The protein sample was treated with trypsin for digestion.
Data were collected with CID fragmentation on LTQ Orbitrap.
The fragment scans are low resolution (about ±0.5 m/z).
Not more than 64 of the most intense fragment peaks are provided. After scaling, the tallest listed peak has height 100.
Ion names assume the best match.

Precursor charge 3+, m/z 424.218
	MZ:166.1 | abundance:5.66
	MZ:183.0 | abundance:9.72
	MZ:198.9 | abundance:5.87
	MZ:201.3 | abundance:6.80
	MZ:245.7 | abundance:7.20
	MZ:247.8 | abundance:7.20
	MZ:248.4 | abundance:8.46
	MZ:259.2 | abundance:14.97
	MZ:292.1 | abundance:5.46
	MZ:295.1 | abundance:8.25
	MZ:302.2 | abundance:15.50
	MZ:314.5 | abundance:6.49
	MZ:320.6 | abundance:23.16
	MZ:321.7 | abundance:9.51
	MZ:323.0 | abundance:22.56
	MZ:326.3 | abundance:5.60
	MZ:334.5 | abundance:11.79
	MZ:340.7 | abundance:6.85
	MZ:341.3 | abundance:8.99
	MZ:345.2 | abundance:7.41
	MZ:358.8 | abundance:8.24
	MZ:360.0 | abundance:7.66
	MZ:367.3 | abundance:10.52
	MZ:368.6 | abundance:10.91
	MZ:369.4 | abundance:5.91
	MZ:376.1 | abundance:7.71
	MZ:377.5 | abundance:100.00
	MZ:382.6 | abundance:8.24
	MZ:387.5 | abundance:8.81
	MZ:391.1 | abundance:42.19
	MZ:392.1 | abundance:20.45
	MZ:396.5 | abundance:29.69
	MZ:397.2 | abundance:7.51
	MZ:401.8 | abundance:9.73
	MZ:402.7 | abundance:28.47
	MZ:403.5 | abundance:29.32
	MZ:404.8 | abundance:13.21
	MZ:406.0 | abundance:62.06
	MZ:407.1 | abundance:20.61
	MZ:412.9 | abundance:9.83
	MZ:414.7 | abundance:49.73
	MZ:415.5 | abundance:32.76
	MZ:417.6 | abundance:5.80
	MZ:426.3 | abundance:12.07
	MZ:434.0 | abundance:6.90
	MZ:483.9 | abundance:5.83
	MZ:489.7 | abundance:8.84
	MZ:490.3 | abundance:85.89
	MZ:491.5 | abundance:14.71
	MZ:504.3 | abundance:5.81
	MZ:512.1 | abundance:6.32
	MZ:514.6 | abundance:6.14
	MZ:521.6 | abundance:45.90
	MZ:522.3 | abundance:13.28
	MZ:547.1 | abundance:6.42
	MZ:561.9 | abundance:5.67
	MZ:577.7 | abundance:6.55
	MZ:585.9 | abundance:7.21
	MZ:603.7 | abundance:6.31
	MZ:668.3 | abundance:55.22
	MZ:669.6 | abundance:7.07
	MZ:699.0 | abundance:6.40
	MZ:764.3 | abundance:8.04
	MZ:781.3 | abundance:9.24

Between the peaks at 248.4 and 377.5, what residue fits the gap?
The peaks are 129.1 apart, matching glutamate (E) with residue mass 129.0.

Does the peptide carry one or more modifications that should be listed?
Yes, record oxidation on M1.

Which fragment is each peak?
248.4 [y2 +TK], 377.5 [y3 +E], 490.3 [y4 +I], 302.2 [y5^2 +I], 668.3 [b5], 781.3 [b6 +I], 391.1 [b3 or b6^2], 491.5 [y4 iso1]

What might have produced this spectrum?
M[Oxidation]DKNYIIETK (near certain)

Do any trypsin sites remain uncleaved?
The peptide has 1, after K3.

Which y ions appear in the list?
y2, y3, y4 and y5.